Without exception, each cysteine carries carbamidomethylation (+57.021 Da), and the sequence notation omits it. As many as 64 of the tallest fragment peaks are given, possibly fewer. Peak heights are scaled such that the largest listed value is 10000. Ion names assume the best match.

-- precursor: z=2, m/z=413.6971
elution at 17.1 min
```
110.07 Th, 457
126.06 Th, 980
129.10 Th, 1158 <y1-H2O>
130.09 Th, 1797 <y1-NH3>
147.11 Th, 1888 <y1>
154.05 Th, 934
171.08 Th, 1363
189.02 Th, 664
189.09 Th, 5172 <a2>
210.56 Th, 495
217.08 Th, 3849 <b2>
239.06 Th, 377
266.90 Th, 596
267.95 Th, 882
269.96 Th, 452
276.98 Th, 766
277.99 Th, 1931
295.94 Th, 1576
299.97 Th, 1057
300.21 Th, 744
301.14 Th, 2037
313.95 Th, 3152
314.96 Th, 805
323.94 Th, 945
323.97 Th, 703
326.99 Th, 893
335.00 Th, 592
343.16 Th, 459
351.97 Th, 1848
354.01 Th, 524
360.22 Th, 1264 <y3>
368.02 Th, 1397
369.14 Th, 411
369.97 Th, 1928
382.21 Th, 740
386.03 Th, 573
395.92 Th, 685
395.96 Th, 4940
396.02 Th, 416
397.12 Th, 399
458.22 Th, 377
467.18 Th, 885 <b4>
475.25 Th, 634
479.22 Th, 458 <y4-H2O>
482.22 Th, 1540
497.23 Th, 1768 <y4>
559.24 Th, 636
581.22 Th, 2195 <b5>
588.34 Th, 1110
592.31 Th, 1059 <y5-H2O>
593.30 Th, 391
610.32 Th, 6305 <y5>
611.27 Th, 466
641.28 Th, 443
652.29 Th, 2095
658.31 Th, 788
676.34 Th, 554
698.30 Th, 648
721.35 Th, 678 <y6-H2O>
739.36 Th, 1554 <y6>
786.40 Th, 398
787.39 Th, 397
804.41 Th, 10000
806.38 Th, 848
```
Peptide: SEIDNVK with a sodium ion in place of a proton (+21.982 Da); the site is not settled
Estimated probability: 90%

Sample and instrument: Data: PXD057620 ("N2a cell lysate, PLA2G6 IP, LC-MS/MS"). The origin of the sample is Mus musculus. N2a lysate (1% NP-40) immunoprecipitated with anti-PLA2G6 or IgG on protein G beads; in-gel trypsin digestion; EASY nLC-1200 with 60 min gradient; Q Exactive HF-X, DDA top-20 HCD; Proteome Discoverer search. Conditions of this sample: strain: N2a; material: cell lysate; treatment: IgG control pull-down; medium: DMEM with 10% fetal bovine serum; extract: co-immunoprecipitation, in-gel trypsin digest. Protease: trypsin. Tandem mass spectra were obtained by HCD.